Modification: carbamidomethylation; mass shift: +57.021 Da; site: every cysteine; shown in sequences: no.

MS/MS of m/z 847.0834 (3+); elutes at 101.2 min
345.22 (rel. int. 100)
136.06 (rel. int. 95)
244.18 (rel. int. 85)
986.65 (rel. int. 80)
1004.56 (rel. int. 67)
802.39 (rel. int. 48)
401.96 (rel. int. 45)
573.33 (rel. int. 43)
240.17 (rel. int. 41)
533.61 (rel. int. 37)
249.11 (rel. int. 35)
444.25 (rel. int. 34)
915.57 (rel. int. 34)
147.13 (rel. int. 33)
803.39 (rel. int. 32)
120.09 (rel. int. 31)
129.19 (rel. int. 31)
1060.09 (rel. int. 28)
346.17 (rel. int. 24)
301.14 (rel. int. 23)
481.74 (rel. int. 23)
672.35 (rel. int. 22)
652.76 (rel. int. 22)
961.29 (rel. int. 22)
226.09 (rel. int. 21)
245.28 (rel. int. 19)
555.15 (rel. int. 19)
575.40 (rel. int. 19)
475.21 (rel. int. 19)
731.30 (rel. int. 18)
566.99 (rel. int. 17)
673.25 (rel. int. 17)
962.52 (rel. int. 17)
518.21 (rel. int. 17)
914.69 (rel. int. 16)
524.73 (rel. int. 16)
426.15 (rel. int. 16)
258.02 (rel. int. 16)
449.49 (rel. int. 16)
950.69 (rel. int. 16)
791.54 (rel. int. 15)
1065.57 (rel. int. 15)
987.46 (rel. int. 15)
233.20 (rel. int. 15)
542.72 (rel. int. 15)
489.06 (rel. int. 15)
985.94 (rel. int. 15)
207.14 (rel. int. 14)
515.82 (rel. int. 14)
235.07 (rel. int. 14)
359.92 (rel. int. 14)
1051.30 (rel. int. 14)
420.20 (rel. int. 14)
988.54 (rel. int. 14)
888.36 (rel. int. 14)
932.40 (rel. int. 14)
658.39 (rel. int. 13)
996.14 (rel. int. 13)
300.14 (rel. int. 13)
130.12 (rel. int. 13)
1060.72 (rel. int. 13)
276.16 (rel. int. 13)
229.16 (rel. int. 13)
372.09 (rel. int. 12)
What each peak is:
ion	m/z
y(1) +K	147.13
y(2) +P	244.18
y(3) +T	345.22
y(4) +V	444.25
y(5) +E	573.33
y(6) +V	672.35
y(8) +EM	932.40
b(6)	731.30
b(7) +A	802.39
b(7)^2	401.96
b(8) +I	915.57
b(9) +A	986.65
y(1)-H2O	129.19
b(10)^2 or a(5)	575.40
imm. Y	136.06
b(9) isotope	987.46
Best match: KMTLEQAIAYIDDDEMVEVTPK (confidence 99%)
Mods: none; Chemical formula: C110H179N25O39S2; Calculated monoisotopic mass: 2538.2233 Da; Matched intensity: 43%; Cleavages seen: 11 of 21; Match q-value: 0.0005; Stretches of unproven order: K1-Q6, Y10-D14, E15-M16

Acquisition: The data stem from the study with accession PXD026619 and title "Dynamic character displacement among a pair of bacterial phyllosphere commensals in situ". The study's record names Rhizobium sp. Leaf68 and Sphingomonas sp. Leaf257. Cleaved with trypsin. Instrument: Orbitrap Fusion (fragmentation by HCD). Fragment tolerance: 0.5 m/z.